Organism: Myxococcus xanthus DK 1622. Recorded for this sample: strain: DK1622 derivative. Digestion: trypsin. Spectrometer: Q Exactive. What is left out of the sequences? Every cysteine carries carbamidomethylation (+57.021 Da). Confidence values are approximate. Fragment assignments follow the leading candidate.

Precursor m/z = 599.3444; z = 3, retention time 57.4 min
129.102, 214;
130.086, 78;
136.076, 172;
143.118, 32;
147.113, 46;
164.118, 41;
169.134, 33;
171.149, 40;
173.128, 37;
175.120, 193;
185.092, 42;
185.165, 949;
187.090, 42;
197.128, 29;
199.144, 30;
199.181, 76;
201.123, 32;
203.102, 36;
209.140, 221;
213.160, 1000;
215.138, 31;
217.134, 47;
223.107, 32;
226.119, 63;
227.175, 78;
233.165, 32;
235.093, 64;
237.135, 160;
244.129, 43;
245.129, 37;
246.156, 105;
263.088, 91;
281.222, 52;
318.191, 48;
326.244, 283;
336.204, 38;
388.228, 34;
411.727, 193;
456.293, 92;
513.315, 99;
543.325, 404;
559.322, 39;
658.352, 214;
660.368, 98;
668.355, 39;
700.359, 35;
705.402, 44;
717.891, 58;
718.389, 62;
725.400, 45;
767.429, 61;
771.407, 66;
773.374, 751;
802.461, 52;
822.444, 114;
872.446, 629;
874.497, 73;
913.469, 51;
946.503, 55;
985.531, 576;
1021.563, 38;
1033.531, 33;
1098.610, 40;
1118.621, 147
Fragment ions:
175.120  y1
246.156  y2
559.322  y5
660.368  y6
874.497  y8
1021.563  y9
1118.621  y10
237.135  b2
336.204  b3
388.228  b7^2+
318.191  b3-18
767.429  b14-17^2+
209.140  a2
Hits:
  HVVVDKPFTITLAEAR, probability 0.90
Modifications: none; Theoretical neutral mass: 1794.9992 Da; Cleavages seen: 9 of 15; Species: Myxococcus xanthus; Order not shown by the fragments: H1-V2, V4-K6, T9-I10, L12-E14